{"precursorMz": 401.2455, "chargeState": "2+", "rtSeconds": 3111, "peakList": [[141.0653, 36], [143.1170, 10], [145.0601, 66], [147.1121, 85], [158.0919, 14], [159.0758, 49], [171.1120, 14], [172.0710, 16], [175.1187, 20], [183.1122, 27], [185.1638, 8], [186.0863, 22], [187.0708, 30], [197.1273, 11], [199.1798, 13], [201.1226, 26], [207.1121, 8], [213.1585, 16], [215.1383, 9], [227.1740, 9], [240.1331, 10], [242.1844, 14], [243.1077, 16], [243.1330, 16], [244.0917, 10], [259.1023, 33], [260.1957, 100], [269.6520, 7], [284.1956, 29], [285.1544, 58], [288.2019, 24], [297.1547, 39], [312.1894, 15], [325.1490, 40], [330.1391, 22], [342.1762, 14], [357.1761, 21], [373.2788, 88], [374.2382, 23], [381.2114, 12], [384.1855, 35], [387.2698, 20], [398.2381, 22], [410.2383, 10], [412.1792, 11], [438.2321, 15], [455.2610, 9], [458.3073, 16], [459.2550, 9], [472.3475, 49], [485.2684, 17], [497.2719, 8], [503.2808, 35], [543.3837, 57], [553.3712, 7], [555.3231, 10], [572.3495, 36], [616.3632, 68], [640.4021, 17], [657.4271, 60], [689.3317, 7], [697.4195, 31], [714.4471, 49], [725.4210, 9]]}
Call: SGNAVLLK
Conf.: firm
Modified residues: none | Chemical formula: C35H64N10O11 | Error: +1.1 ppm | Share of listed intensity explained: 49% | Backbone bonds with an ion: 7 of 7 | Neutral mass: 800.476 Da | Order not shown by the fragments: none
Interpreted peaks: 145.06 is b2, 147.11 is y1, 242.18 is y2-H2O, 243.11 is int. GNA, 259.10 is b3, 260.20 is y2, 284.20 is int. AVL, 285.15 is int. NAV, 330.14 is b4, 342.18 is int. GNAV, 373.28 is y3, 398.24 is int. NAVL, 412.18 is b5-NH3, 472.35 is y4, 543.38 is y5, 640.40 is y6-NH3, 657.43 is y6, 697.42 is y7-NH3, 714.45 is y7

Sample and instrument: The study asks what drives the large variation in nucleoid-associated protein (NAP) abundance across archaea, combining phylogenomics with quantitative proteomics. This deposit holds whole-cell extract proteomes of Methanomassiliicoccus luminyensis, used to measure relative NAP investment as a fraction of total protein. Experimental condition: organism: Methanomassiliicoccus luminyensis; strain: DSM 25720; material: cells; extract: whole cell extract; time: 10 days growth. Proteins were proteolysed with trypsin. The spectra come from Q Exactive, and fragmentation was by HCD.